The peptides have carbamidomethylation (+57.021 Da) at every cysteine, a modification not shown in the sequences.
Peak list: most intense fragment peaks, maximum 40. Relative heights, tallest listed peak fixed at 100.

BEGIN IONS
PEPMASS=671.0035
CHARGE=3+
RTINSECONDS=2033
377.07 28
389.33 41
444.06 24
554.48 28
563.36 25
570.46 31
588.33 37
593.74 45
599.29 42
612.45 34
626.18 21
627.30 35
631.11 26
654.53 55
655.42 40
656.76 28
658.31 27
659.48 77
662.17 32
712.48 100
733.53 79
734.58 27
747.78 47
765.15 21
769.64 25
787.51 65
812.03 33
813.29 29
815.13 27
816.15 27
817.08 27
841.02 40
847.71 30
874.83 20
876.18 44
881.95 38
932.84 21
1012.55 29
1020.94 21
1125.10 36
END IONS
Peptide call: TFQN(+0.98)YTQQLVQAAQAGNK
Assignment confidence: 35%
Not ruled out: TFQNYTQQ(+0.98)LVQAAQAGNK [25%]; TFQNYTQ(+0.98)QLVQAAQAGNK [20%]; TFQ(+0.98)NYTQQLVQAAQAGNK [15%]
The fragments leave the site open.
Protein: Lipoprotein, FMN-binding protein (lp_1070, F9UMN8)
Residues: 157-174
Protein's organism: Lactiplantibacillus plantarum
Neutral mass: 2009.989 Da
Assignments (best match): 389.33 y4; 444.06 y9++; 554.48 b9-H2O++; 563.36 b9++; 570.46 y6-H2O; 588.33 y6; 659.48 y7; 712.48 b12++; 747.78 b13++; 787.51 y8; 812.03 b14++; 847.71 b15++; 876.18 b16++; 881.95 y16++; 1012.55 b8

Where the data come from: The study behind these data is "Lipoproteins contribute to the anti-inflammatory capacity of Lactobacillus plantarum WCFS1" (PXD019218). The sample material stems from Lactiplantibacillus plantarum WCFS1. Conditions of this sample: strain: WCFS1; material: culture supernatant proteins; medium: chemically defined medium; extract: TCA precipitation, SDS-PAGE gel slices; genotype: lgt deletion mutant; fraction: gel slice 5. Digestion enzyme: trypsin. Spectra from LTQ Orbitrap, fragmentation method CID. The fragment scans are low resolution (about ±0.5 m/z).